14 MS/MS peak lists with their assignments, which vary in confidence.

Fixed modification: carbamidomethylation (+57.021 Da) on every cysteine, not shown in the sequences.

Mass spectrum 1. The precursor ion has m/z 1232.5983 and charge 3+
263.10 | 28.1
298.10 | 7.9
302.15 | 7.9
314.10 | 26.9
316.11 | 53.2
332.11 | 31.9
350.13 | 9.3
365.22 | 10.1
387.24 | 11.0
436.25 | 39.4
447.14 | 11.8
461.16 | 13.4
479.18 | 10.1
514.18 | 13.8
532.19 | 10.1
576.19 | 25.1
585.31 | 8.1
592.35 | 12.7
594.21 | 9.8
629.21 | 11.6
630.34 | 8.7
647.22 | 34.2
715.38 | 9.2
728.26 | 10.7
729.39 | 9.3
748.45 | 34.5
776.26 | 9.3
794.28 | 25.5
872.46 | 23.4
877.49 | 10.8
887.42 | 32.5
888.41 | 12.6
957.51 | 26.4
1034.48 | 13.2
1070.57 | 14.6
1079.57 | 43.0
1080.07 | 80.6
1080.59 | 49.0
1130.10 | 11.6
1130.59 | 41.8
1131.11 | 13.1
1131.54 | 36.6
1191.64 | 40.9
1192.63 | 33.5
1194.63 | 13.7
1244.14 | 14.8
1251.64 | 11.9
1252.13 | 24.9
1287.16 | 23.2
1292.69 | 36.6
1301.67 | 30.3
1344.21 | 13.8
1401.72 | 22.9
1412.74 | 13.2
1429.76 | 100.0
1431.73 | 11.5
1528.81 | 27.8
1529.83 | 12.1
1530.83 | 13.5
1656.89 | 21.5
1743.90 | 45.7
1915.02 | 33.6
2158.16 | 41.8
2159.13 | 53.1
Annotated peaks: 365.22 y3 +FAK, 436.25 y4 +A, 592.35 y6 +GV, 748.45 y7 +R, 877.49 y8 +E, 1191.64 y11 +SNL, 1292.69 y12 +T, 1429.76 y13 +H, 715.38 y13²⁺, 1528.81 y14 +V, 1656.89 y16 +GA, 1743.90 y17 +S, 872.46 y17²⁺, 957.51 y19²⁺ +GL, 2158.16 y21 +PF, 1079.57 y21²⁺, 1130.10 y22²⁺ +T, 1194.63 y23²⁺ +E, 1251.64 y24²⁺ +N, 1287.16 y25²⁺ +A, 263.10 b2 +FD, 350.13 b3 +S, 479.18 b4 +E, 594.21 b5 +D, 794.28 b7 +EA, 1412.74 y13-NH3, 1070.57 y21-H2O²⁺, 576.19 b5-H2O, 776.26 b7-H2O, 298.10 DEA-H2O internal, 302.15 PFG internal, 316.11 DEA internal, 447.14 DSED internal, 1080.07 y21²⁺ M+1, 1252.13 y24²⁺ M+1
Plausible peptides:
1. FDSEDEAVDIANETPFGLSGAVHTSNLERGVAFAK at M+2, 70%
2. FDSEDEAVDIAN[+0.9840]ETPFGLSGAVHTSNLERGVAFAK at M+1, 30%
Deamidation and a 13C precursor both add about 1 Da.
Protein's organism: Bacillus subtilis
Neutral mass: 3694.773 Da (M+2 peak)

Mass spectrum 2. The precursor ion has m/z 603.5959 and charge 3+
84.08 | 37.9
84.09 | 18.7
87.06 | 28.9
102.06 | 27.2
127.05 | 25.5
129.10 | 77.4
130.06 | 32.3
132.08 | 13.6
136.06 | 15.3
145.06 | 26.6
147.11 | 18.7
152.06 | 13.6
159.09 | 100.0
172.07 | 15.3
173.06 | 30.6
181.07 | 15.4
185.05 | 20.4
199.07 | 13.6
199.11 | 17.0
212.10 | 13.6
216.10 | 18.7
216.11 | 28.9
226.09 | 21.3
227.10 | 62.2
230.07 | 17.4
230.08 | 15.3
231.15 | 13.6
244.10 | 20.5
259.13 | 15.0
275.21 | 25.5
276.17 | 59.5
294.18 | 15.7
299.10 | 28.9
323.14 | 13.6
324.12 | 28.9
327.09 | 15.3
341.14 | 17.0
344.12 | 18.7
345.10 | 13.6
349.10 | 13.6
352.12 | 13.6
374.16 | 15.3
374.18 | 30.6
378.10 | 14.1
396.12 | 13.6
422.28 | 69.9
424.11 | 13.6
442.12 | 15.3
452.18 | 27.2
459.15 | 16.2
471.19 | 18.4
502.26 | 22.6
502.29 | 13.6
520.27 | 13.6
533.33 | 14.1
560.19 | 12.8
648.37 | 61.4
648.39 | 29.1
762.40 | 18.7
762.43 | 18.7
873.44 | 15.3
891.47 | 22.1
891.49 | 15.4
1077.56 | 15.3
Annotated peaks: 147.11 y1 +K, 275.21 y2 +K, 422.28 y3 +F, 648.37 y5 +PE, 762.40 y6 +N, 891.47 y7 +E, 1077.56 y8 +W, 173.06 b2 +DG, 345.10 b4 +GN[+0.9840], 459.15 b5 +N, 129.10 y1-H2O, 873.44 y7-H2O, 327.09 b4-H2O, 442.12 b5-NH3, 145.06 a2, 344.12 GGN[+0.9840]N internal, 84.08 imm(K-NH3), 87.06 imm(N), 102.06 imm(E), 159.09 imm(W)
Plausible peptides:
1. DGGN[+0.9840]NDTGWENPEFKK, 50%
2. DGGNN[+0.9840]DTGWENPEFKK, 40%
3. DGGNNDTGWENPEFKK at M+1, 5%
Protein's organism: Bacillus subtilis
Neutral mass: 1807.766 Da

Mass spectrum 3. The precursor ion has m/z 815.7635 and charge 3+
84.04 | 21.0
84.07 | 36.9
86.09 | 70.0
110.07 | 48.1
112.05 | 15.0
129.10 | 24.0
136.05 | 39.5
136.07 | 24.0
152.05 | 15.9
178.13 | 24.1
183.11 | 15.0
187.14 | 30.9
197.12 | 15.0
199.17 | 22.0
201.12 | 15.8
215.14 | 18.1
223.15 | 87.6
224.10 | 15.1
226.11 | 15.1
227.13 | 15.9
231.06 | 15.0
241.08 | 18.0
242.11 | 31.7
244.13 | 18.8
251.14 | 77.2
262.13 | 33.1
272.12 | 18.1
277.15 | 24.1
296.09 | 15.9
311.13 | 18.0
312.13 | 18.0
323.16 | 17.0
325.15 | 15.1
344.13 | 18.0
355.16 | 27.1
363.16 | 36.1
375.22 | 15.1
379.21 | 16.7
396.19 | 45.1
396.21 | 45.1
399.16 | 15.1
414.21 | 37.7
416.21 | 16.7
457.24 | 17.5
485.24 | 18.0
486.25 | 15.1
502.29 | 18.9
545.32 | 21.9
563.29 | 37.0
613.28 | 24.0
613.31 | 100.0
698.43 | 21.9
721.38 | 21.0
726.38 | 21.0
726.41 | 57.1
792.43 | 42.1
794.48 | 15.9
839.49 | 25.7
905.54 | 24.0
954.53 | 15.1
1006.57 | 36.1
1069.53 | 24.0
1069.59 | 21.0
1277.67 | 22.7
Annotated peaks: 375.22 y3 +LDK, 563.29 y5 +ST, 721.38 y7 +SA, 1277.67 y13, 414.21 b3 +HIY, 613.31 b5 +AQ, 726.38 b6 +I, 1069.53 b9 +IDD, 244.13 y2-H2O, 396.21 b3-H2O
Plausible peptides:
1. HIYAQIIDDVN[+0.9840]GVTLASASTLDK, 65%
2. HIYAQIIDDVNGVTLASASTLDK at M+1, 5%
Deamidation and a 13C precursor both add about 1 Da.
Neutral mass: 2444.269 Da

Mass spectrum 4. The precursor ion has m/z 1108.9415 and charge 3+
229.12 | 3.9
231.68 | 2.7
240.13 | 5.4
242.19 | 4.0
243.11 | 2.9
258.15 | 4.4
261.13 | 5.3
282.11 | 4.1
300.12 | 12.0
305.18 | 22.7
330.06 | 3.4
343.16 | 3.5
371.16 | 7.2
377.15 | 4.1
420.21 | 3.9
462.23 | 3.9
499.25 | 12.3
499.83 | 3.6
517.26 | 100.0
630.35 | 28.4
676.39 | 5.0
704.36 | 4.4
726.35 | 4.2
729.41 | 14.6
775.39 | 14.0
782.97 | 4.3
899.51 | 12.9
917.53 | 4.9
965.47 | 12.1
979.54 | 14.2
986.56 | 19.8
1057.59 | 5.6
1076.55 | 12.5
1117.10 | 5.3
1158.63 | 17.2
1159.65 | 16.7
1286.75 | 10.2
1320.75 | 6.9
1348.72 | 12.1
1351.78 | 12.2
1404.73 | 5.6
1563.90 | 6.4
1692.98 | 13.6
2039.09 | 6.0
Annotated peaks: 305.18 y3 +SAK, 420.21 y4 +D, 517.26 y5 +P, 630.35 y6 +L, 729.41 y7 +V, 899.51 y9 +GI, 986.56 y10 +S, 1057.59 y11 +A, 1158.63 y12 +T, 1286.75 y13 +K, 1351.78 b12, 676.39 b12²⁺, 1563.90 b14 +LV, 1692.98 b15 +E, 499.25 y5-H2O, 229.12 VE internal, 240.13 EK-H2O internal, 242.19 LK internal, 258.15 EK internal, 282.11 PDS-H2O internal, 300.12 PDS internal, 371.16 PDSA internal
Plausible peptides:
1. MLKPLGDRVVIELVESEEKTASGIVLPDSAK at M+1, 90%
PTMs: none
Protein's organism: Bacillus subtilis
Neutral mass: 3323.803 Da (M+1 peak)

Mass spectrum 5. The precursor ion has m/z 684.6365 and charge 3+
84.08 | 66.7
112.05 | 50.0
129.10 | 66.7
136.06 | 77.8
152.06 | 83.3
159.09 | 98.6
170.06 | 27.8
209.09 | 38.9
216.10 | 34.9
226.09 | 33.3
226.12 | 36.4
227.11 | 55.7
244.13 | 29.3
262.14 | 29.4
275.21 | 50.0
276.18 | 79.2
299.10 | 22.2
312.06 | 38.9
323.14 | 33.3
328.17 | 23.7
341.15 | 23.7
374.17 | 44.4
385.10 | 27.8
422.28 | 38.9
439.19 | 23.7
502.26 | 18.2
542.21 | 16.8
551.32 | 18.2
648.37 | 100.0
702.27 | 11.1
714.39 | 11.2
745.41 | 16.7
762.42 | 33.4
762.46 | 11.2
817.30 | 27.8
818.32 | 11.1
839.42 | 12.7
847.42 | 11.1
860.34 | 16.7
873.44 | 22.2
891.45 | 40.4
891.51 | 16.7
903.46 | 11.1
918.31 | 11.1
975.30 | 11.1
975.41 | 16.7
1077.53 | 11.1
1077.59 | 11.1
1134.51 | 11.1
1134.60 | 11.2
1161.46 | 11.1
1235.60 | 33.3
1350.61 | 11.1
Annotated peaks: 275.21 y2 +KK, 422.28 y3 +F, 551.32 y4 +E, 648.37 y5 +P, 762.42 y6 +N, 891.45 y7 +E, 1077.53 y8 +W, 1235.60 y10 +TG, 1350.61 y11 +D, 244.13 b2 +DK, 702.27 b7, 817.30 b8 +D, 1161.46 b11 +TGW, 129.10 y1-H2O, 873.44 y7-H2O, 226.12 b2-H2O, 227.11 b2-NH3, 341.15 b3-H2O, 374.17 PEF internal, 159.09 imm(W)
Plausible peptides:
1. DKDGGNN[+0.9840]DTGWENPEFKK, 50%
2. DKDGGN[+0.9840]NDTGWENPEFKK, 45%
The peaks do not settle the modification site.
Protein's organism: Bacillus subtilis
Neutral mass: 2050.888 Da

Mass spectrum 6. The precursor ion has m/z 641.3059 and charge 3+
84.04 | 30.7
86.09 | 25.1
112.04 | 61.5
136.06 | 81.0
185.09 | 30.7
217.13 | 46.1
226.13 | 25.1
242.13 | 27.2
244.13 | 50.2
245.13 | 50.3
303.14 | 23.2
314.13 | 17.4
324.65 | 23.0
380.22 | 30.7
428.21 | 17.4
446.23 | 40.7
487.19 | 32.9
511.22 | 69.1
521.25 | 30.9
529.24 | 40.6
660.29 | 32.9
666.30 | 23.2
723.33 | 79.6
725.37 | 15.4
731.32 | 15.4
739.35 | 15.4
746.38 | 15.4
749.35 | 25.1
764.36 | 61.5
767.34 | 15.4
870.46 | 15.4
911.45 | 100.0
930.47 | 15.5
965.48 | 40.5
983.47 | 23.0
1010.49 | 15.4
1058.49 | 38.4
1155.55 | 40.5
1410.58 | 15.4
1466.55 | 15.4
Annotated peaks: 244.13 y2 +PQ, 764.36 y6, 911.45 y7 +F, 1058.49 y8 +F, 1155.55 y9 +P, 529.24 b5, 666.30 b6 +H, 767.34 b7 +T, 660.29 y5-NH3, 521.25 y8-NH3²⁺, 511.22 b5-H2O, 324.65 b6-H2O²⁺
Plausible peptides:
1. EEGGRHTPFFSNYRPQ, 90%
PTMs: none
Protein's organism: Bacillus subtilis
Neutral mass: 1920.896 Da

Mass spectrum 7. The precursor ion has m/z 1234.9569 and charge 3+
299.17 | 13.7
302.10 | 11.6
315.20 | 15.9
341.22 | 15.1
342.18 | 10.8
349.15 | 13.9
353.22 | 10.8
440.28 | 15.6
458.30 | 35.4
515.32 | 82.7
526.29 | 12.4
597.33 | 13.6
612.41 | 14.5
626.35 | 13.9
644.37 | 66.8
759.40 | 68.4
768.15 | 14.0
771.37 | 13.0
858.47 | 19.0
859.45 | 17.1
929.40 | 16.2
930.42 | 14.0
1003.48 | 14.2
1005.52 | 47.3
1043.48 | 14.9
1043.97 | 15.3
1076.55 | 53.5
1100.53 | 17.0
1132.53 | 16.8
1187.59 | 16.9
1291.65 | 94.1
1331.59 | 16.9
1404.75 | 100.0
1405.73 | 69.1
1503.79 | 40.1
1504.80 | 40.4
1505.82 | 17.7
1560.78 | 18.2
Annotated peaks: 458.30 y4, 515.32 y5 +G, 644.37 y6 +E, 759.40 y7 +D, 858.47 y8 +V, 1005.52 y9 +F, 1076.55 y10 +A, 1291.65 y12 +SQ, 1404.75 y13 +I, 1503.79 y14 +V, 612.41 b6, 1043.48 b19²⁺, 440.28 y4-H2O, 626.35 y6-H2O, 1187.59 y11-NH3, 299.17 IAN internal, 302.10 DEG internal, 342.18 NNL internal, 1504.80 y14 M+1
Plausible peptides:
1. VLKSAIANAEHNYEMDANNLVISQAFVDEGPTLK at M+1, 45%
2. VLKSAIANAEHN[+0.9840]YEMDANNLVISQAFVDEGPTLK, 20%
3. VLKSAIAN[+0.9840]AEHNYEMDANNLVISQAFVDEGPTLK, 15%
Deamidation and a 13C precursor both add about 1 Da.
Protein's organism: Bacillus subtilis
Neutral mass: 3701.849 Da (M+1 peak)

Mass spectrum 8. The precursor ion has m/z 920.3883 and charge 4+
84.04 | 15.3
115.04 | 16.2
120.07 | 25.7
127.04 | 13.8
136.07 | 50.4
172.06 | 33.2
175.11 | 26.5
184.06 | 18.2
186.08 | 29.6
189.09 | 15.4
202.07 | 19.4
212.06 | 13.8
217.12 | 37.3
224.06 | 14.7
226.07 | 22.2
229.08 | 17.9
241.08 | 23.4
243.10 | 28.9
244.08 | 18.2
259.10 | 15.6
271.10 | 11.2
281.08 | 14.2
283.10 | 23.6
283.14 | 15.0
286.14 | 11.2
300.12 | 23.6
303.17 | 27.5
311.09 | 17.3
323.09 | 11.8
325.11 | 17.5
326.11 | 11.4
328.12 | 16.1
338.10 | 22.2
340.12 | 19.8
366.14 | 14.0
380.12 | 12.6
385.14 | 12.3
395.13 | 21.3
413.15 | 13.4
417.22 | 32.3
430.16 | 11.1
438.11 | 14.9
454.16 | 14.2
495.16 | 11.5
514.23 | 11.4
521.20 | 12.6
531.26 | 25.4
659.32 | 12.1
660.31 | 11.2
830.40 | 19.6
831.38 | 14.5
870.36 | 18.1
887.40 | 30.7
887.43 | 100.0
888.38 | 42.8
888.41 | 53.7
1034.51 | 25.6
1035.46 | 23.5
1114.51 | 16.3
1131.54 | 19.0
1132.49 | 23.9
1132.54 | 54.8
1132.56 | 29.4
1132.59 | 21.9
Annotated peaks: 417.22 y3 +NQR, 531.26 y4 +N, 659.32 y5 +Q, 831.38 y7 +GN[+0.9840], 888.38 y8 +G, 1035.46 y9 +F, 1132.49 y10 +P, 430.16 b6, 514.23 y4-NH3, 413.15 b6-NH3
Plausible peptides:
1. NGGGSGSGGYNEGNSGGGQYFGGGQNDNPFGGN[+0.9840]QNNQR, 40%
2. NGGGSGSGGYNEGNSGGGQYFGGGQNDNPFGGNQ[+0.9840]NNQR, 10%
The peaks do not settle the modification site.
Neutral mass: 3677.524 Da

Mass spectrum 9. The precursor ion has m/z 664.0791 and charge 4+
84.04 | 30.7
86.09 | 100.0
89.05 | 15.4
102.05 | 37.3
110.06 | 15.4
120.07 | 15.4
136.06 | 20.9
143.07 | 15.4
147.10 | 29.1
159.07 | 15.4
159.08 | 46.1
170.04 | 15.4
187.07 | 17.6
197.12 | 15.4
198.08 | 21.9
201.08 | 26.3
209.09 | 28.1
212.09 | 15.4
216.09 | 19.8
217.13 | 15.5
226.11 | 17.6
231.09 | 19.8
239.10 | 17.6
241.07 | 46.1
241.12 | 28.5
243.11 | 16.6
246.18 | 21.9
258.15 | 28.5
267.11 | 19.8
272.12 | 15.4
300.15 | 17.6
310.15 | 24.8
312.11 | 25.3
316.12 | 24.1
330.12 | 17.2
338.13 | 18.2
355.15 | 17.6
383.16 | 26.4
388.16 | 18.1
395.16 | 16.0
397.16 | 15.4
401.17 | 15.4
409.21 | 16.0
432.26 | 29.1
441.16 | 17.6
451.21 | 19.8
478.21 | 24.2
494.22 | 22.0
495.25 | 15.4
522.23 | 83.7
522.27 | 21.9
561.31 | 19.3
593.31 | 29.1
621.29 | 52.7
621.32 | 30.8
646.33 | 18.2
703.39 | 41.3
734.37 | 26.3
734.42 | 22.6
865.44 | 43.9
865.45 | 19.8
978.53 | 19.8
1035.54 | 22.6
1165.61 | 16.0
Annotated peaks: 246.18 y2 +VK, 432.26 y3 +W, 561.31 y4 +E, 703.39 y6 +AA, 522.23 b5, 621.29 b6 +V, 734.37 b7 +I, 865.44 b8 +M, 1035.54 b10 +IG, 310.15 THA internal, 401.17 EEAA internal
Plausible peptides:
1. PDTHAVIMIGEIGGTAEEEAAEWVK, 90%
PTMs: none
Protein's organism: Bacillus subtilis
Neutral mass: 2652.287 Da

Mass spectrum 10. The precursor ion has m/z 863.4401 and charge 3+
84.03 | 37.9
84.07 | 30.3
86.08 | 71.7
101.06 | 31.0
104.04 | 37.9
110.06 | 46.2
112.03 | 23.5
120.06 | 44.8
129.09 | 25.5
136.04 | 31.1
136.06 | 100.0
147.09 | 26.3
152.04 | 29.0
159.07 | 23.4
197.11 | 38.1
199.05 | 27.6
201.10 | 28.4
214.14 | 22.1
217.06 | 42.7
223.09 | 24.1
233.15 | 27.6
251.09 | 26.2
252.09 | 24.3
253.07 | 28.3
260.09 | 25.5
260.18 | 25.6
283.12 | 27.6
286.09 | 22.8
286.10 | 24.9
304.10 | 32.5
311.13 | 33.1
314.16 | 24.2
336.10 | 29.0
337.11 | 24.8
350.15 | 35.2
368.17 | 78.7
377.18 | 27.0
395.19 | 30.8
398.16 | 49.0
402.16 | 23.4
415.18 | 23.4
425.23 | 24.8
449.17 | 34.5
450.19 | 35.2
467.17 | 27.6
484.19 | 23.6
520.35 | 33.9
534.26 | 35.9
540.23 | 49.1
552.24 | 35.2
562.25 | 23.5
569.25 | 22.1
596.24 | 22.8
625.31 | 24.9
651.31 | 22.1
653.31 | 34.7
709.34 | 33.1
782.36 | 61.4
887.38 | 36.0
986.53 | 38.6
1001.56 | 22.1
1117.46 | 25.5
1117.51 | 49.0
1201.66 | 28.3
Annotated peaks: 520.35 y4, 986.53 y8, 540.23 b5, 653.31 b6 +I, 782.36 b7 +E, 1117.46 b10 +YGD
Plausible peptides:
1. MVHN[+0.9840]GIEYGDMQLISESYFILK, 65%
Neutral mass: 2587.298 Da

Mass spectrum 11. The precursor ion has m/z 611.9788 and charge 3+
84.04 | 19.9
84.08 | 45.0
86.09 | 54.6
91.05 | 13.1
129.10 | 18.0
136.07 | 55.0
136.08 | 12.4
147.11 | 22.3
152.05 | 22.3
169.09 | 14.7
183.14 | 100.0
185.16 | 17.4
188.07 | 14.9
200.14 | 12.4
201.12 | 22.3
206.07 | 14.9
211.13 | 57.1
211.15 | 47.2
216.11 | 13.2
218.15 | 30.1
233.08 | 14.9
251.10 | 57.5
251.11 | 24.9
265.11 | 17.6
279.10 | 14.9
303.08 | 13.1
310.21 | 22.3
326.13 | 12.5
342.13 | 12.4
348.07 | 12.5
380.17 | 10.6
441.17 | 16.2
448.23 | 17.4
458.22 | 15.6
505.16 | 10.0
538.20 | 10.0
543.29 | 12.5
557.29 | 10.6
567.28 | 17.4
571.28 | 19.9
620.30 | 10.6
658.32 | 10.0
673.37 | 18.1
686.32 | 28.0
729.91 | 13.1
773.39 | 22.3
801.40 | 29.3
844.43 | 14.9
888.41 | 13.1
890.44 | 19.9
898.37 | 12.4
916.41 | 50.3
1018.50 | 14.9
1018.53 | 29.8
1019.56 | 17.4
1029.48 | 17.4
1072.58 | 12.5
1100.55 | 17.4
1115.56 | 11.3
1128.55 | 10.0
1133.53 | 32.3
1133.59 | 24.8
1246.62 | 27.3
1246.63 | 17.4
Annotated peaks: 218.15 y2 +AK, 448.23 y4 +TE, 1018.53 y9, 1133.53 y10 +N[+0.9840], 567.28 y10²⁺, 1246.63 y11 +I, 729.91 y13²⁺ +LV, 279.10 b2 +DY, 571.28 b10-NH3²⁺, 251.11 a2
Plausible peptides:
1. DYPLVIN[+0.9840]GERVETEAK, 35%
Neutral mass: 1832.915 Da

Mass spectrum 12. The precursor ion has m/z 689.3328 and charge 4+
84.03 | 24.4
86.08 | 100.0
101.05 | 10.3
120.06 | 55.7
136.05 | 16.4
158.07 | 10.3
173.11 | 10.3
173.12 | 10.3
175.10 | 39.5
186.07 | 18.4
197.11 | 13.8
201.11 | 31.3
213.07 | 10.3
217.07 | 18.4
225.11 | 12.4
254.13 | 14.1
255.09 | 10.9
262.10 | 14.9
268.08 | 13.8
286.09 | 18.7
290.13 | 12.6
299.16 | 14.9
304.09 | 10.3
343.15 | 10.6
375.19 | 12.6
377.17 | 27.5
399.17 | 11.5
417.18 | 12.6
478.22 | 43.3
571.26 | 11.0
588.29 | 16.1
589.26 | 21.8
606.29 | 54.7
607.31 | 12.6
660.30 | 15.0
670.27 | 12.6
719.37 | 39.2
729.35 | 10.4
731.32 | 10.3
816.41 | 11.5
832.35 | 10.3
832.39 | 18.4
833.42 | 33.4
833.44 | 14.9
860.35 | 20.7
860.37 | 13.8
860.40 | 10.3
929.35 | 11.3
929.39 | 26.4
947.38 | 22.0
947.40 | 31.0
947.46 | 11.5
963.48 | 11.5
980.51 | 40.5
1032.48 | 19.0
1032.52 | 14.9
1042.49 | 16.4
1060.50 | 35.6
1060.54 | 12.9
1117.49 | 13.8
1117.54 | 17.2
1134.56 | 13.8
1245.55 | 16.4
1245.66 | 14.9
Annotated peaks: 478.22 y4, 606.29 y5 +Q, 719.37 y6 +I, 833.42 y7 +N, 832.39 y22³⁺, 860.35 b8, 947.38 b9 +S, 1117.49 b11 +IG, 1245.55 b12 +Q, 588.29 y5-H2O, 589.26 y5-NH3, 816.41 y7-NH3, 963.48 y8-NH3, 1117.54 y20-NH3²⁺, 929.35 b9-H2O, 832.35 a8
Plausible peptides:
1. N[+0.9840]GSEDRAESIGQLSTDIFNIQTSDR, 85%
PTMs: deamidation on N1
Protein's organism: Bacillus subtilis
Neutral mass: 2753.302 Da

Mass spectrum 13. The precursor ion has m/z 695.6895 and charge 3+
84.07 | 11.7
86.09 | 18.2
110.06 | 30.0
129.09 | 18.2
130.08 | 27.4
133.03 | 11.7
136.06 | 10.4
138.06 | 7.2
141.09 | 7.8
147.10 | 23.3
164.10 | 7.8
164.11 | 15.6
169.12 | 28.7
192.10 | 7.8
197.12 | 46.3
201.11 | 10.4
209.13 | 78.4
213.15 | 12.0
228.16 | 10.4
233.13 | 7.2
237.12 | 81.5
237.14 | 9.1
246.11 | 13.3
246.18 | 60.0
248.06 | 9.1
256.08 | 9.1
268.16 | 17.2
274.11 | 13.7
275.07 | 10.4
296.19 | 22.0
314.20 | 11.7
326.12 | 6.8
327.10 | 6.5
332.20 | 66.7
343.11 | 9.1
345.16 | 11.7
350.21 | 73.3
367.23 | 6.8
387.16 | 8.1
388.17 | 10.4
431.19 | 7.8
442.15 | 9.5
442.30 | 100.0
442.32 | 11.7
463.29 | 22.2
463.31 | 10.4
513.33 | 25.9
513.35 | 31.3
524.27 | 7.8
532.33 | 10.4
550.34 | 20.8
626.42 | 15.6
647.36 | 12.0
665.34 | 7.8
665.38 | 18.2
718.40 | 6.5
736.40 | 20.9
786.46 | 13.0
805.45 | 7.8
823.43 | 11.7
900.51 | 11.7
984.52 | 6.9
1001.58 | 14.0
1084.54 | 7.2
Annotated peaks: 442.30 y4, 513.35 y5 +A, 626.42 y6 +L, 786.46 y7 +C, 900.51 y8 +N, 463.31 b4, 550.34 b5 +S, 736.40 b7 +N[+0.9840]A, 823.43 b8 +S, 1084.54 b10 +CT, 984.52 y9-NH3, 110.06 b2-H2O²⁺, 532.33 b5-H2O, 647.36 b6-H2O, 718.40 b7-H2O, 274.11 SN[+0.9840]A internal, 388.17 NCL internal
Plausible peptides:
1. HVIISN[+0.9840]ASCTTNCLAPVVK, 98%
PTMs: deamidation on N6
Protein's organism: Bacillus subtilis
Neutral mass: 2084.047 Da

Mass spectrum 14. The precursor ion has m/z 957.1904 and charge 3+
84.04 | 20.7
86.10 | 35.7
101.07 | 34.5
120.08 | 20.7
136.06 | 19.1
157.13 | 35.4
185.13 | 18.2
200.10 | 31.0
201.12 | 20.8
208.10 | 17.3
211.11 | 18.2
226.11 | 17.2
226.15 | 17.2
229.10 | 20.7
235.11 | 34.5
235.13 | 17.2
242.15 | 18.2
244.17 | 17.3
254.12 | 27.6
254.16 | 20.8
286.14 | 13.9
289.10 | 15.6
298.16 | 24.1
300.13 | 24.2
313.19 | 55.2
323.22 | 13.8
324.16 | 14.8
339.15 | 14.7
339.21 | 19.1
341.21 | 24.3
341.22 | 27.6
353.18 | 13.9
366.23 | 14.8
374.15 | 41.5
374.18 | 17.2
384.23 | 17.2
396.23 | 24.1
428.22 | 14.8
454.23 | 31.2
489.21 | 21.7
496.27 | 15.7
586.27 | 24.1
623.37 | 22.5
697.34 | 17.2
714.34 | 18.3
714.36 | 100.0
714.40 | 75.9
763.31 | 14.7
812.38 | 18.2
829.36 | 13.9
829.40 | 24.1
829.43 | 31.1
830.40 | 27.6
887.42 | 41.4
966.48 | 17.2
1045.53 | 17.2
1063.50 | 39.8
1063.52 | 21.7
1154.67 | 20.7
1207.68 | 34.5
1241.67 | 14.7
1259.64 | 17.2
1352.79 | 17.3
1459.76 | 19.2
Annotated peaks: 244.17 y2 +PK, 341.22 y3 +P, 714.36 y6 +GCR, 829.40 y7 +N[+0.9840], 966.48 y8 +H, 1063.50 y9 +P, 1259.64 y11 +PV, 1459.76 y13 +VT, 185.13 b2 +AL, 313.19 b3 +Q, 384.23 b4 +A, 697.34 y6-NH3, 812.38 y7-NH3, 86.10 imm(L/I), 830.40 y7 M+1
Plausible peptides:
1. ALQAAGLEVTAIRDVTPVPHN[+0.9840]GCRPPK at M+1, 55%
Neutral mass: 2868.549 Da (M+1 peak)

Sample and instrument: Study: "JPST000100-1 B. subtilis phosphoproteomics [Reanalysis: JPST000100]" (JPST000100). The sample is from Bacillus subtilis. The protease here was trypsin. Spectra were acquired on TripleTOF 5600.